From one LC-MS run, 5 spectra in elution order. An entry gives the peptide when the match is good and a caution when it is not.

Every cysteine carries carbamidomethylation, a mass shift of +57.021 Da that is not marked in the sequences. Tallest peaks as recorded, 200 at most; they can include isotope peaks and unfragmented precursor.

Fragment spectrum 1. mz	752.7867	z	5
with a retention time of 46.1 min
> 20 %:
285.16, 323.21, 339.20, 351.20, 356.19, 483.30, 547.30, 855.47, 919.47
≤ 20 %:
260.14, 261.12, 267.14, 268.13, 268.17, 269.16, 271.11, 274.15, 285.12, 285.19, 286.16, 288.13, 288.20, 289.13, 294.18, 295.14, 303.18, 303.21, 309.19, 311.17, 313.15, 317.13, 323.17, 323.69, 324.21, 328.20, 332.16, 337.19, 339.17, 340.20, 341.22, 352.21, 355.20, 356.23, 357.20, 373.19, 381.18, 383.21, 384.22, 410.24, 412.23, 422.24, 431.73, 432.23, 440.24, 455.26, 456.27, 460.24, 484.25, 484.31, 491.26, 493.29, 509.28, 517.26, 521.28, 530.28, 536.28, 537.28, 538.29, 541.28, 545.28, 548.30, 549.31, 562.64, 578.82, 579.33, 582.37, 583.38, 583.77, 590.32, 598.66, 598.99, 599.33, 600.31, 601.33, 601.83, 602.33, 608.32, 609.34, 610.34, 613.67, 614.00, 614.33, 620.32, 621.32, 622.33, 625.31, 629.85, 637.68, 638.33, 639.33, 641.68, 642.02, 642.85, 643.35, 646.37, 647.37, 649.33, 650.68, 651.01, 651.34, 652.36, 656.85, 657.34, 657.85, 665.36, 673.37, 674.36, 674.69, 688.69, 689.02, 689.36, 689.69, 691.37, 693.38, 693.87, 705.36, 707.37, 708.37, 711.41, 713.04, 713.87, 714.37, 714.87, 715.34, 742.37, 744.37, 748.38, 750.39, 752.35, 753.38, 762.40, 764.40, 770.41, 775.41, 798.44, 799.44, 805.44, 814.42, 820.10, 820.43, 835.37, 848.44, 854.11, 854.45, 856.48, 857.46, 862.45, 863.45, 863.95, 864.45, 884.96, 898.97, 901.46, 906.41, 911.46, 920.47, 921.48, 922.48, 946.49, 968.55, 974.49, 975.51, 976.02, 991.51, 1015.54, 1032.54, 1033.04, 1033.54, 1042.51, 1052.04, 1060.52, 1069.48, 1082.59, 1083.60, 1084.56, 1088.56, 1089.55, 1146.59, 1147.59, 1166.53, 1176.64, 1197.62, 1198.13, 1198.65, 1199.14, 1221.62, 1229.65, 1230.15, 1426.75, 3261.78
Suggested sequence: unknown

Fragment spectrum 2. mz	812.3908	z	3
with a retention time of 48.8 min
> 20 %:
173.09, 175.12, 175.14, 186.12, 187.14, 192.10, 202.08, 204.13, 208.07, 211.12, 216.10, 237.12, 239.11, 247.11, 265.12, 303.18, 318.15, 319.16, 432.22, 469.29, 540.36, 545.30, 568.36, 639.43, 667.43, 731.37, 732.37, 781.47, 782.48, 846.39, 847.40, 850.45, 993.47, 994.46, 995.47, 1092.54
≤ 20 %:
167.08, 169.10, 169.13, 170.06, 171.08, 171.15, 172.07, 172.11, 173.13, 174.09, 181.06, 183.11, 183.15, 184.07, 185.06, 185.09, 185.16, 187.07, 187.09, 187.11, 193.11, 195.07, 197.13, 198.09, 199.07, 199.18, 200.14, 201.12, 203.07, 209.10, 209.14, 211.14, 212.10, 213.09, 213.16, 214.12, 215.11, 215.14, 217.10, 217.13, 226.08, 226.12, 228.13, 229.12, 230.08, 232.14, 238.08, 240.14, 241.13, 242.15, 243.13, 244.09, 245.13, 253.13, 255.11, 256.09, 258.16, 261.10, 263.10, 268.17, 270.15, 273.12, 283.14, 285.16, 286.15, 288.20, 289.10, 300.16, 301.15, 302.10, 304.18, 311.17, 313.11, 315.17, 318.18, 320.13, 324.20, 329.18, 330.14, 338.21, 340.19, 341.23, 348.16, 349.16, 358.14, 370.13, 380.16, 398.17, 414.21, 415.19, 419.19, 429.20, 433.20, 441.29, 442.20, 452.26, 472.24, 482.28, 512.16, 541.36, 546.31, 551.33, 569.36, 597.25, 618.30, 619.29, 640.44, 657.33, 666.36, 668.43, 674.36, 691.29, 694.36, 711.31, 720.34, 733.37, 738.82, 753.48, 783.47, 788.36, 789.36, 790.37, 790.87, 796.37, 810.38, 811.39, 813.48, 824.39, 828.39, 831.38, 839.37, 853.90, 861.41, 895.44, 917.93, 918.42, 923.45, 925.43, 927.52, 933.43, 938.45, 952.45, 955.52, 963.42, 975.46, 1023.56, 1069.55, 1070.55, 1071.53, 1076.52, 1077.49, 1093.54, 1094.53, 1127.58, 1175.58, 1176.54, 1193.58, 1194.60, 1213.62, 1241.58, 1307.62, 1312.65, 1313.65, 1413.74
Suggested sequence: ATYTLNSDGTVHVLNETWNN(+0.98)GK
How sure: fair
Alternative assignments: none
Peak assignments: 173.09 b2, 186.12 y2-H2O, 187.11 y2-NH3, 204.13 y2, 301.15 y3-H2O, 318.15 b3-H2O, 319.16 y3, 415.19 y4-H2O, 419.19 b4-H2O, 433.20 y4, 619.29 y5, 720.34 y6, 831.38 y7-H2O, 963.42 y8, 993.47 b18-NH3++, 1076.52 y9, 1175.58 y10, 1312.65 y11, 1313.65 y11 13C

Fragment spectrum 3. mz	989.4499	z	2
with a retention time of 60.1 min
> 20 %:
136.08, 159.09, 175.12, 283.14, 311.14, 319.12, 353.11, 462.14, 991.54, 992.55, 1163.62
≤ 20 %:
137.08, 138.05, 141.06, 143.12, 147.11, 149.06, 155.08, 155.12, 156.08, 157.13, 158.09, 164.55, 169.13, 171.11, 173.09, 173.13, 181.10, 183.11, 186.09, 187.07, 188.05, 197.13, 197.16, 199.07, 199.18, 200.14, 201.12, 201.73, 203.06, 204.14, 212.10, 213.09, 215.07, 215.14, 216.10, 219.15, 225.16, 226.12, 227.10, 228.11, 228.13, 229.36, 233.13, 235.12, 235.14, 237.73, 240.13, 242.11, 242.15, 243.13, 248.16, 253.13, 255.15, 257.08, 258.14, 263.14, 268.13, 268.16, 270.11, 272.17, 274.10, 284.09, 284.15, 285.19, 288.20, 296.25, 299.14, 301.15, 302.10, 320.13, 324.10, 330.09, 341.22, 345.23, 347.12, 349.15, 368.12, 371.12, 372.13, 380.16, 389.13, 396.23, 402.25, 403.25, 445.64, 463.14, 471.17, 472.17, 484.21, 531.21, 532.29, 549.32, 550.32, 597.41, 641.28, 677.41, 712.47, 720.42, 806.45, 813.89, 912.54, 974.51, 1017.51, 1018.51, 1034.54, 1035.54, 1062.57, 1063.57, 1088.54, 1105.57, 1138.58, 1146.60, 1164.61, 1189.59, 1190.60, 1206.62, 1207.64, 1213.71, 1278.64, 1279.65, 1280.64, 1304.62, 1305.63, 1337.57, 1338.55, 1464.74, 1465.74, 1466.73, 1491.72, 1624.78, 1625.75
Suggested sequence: unidentified

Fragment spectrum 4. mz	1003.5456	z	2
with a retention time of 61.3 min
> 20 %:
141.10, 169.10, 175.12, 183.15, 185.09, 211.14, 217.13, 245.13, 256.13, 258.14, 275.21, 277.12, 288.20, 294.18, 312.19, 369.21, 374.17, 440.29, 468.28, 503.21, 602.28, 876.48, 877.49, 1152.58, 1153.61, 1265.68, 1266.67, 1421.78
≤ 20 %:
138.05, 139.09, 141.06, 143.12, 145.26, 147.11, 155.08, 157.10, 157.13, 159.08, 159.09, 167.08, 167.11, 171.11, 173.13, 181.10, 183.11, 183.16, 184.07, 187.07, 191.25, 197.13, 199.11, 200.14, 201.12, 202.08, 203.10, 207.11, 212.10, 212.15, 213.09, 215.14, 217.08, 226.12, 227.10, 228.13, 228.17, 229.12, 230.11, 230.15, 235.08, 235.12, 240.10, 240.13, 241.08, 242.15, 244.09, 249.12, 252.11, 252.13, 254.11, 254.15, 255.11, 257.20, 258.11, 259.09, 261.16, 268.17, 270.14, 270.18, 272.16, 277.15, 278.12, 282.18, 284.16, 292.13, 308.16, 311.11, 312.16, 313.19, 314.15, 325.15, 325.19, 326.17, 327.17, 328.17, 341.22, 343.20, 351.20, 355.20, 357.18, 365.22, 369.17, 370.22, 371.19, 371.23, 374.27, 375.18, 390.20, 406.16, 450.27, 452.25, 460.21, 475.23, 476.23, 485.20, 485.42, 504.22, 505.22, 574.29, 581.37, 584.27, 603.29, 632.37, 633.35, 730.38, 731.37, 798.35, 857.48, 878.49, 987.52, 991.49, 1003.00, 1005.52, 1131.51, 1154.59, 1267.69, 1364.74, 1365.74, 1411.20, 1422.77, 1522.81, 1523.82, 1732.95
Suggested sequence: TTAPLTGVIFEPFEEVKK
How sure: firm
Alternative assignments: none
Peak assignments: 147.11 y1, 185.09 b2-H2O, 203.10 b2, 240.13 int. TGV-H2O, 252.13 int. TAP-H2O, 256.13 b3-H2O, 257.20 y2-H2O, 258.14 int. TGV, 270.14 int. TAP, 270.18 int. GVI, 275.21 y2, 282.18 int. APL, 294.18 int. PLT-H2O, 312.19 int. PLT, 313.19 int. PLT 13C, 369.21 int. PLTG, 370.22 int. PLTG 13C, 371.19 b4, 371.23 int. LTGV, 374.17 int. FEP, 374.27 y3, 375.18 int. FEP 13C, 390.20 int. IFE, 406.16 int. FEE, 468.28 int. PLTGV, 503.21 int. EPFE, 504.22 int. EPFE 13C, 505.22 int. EPFE 13C2, 581.37 int. PLTGVI, 602.28 int. PFEEV, 603.29 int. PFEEV 13C, 632.37 y5, 633.35 y10++, 876.48 y7, 987.52 y8-H2O, 1005.52 y8, 1152.58 y9, 1265.68 y10, 1266.67 y10 13C, 1364.74 y11, 1365.74 y11 13C, 1421.78 y12, 1522.81 y13, 1523.82 y13 13C, 1732.95 y15

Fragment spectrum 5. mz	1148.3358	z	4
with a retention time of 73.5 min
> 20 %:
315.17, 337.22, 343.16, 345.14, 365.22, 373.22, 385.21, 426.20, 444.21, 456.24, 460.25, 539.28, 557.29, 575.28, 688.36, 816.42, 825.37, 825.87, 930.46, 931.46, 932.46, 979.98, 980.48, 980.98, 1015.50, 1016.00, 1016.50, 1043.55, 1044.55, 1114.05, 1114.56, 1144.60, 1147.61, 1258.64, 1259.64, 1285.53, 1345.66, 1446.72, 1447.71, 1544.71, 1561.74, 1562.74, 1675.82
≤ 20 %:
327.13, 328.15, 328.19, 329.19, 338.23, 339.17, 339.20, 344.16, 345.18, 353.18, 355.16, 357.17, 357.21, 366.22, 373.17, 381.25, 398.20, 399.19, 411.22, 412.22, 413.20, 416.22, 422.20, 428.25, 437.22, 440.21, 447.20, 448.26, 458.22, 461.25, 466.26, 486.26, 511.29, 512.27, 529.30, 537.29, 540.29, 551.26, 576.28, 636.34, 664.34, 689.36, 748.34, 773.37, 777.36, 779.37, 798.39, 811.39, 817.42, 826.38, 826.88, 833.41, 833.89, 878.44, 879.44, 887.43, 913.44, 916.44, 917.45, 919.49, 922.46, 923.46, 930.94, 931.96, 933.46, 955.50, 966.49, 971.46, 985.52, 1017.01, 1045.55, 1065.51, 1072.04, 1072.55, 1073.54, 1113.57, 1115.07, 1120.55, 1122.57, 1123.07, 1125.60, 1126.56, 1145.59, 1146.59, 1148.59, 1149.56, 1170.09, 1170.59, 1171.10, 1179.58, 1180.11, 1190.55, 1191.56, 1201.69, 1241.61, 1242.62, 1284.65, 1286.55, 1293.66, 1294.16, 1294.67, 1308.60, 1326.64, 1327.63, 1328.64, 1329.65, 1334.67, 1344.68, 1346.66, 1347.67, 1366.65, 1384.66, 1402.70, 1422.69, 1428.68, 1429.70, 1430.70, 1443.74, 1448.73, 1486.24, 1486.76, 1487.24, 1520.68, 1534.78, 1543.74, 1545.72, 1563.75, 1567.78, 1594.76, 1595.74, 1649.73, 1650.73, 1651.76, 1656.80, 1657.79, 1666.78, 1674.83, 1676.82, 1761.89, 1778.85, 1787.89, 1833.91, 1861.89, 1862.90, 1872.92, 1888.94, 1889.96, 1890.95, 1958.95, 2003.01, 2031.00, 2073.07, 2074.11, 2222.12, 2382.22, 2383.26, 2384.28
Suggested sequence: GDVIAIPPGIPYWTYNYGDEPLVAISLLDTSNTLNQLDSTPR isolated at M+1
How sure: good
Alternative assignments: none
Peak assignments: 328.19 int. DVI, 357.17 int. QLD, 357.21 a4, 365.22 int. IPPG, 366.22 int. IPPG 13C, 373.22 y3, 381.25 int. PLVA, 385.21 b4, 428.25 a5, 444.21 int. QLDS, 447.20 int. PYW, 456.24 b5, 460.25 y4, 461.25 y4 13C, 575.28 y5, 576.28 y5 13C, 688.36 y6, 689.36 y6 13C, 816.42 y7, 817.42 y7 13C, 913.44 y8-NH3, 930.46 y8, 931.46 y8 13C, 932.46 y8 13C2, 933.46 y8 13C3, 985.52 y18-H2O++, 1043.55 y9, 1044.55 y9 13C, 1045.55 y9 13C2, 1144.60 y10, 1145.59 y10 13C, 1146.59 y10 13C2, 1241.61 y11-NH3, 1242.62 y11-NH3 13C, 1258.64 y11, 1259.64 y11 13C, 1345.66 y12, 1346.66 y12 13C, 1347.67 y12 13C2, 1429.70 y13-NH3, 1430.70 y13-NH3 13C, 1446.72 y13, 1543.74 y14-H2O, 1544.71 y14-NH3, 1545.72 y14-NH3 13C, 1561.74 y14, 1562.74 y14 13C, 1563.75 y14 13C2, 1656.80 y15-H2O, 1657.79 y15-NH3, 1674.83 y15, 1675.82 y15 13C, 1676.82 y15 13C2, 1787.89 y16

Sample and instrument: Digestion: trypsin. Fragmentation mode: HCD.